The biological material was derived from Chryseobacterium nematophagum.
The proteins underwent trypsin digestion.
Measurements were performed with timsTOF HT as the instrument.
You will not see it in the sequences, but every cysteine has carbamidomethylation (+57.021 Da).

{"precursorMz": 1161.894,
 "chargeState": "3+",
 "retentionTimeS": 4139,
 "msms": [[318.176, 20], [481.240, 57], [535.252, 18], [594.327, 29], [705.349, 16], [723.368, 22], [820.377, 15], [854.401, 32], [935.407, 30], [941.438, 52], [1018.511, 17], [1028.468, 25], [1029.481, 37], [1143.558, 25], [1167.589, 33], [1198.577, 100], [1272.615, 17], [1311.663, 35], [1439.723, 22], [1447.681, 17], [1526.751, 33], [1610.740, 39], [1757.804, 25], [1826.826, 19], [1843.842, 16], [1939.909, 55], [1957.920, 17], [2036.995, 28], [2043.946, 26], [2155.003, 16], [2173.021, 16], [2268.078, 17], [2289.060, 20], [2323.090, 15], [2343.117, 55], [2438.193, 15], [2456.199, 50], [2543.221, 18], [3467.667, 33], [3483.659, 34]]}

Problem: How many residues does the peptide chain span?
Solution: The peptide has 32 residues.

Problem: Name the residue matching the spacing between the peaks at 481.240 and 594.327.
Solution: Subtraction gives 113.087, which matches the residue mass of leucine or isoleucine (L/I) (113.084).

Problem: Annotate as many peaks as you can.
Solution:
- y3 +GNK, 318.176
- y4 +Y, 481.240
- y5 +I, 594.327
- y6 +E, 723.368
- y7 +M, 854.401
- y8 +S, 941.438
- y9 +S, 1028.468
- y11 +GL, 1198.577
- y12 +L, 1311.663
- y13 +Q, 1439.723
- y14 +S, 1526.751
- y18, 2036.995
- b5, 535.252
- b7 +GL, 705.349
- b8 +D, 820.377
- b9 +D, 935.407
- b14, 1447.681
- b15 +Y, 1610.740
- b16 +F, 1757.804
- b18 +SI, 1957.920
- b20 +SQ, 2173.021
- b22 +LG, 2343.117
- b23 +L, 2456.199
- b24 +S, 2543.221
- b17-H2O, 1826.826
- b18-H2O, 1939.909
- b20-H2O, 2155.003
- b21-H2O, 2268.078
- b23-H2O, 2438.193
- prec, 3483.659

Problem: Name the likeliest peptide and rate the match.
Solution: SYVGQGLDDPNSTIYFSISQLGLSSMEIYGNK (prob. 0.99)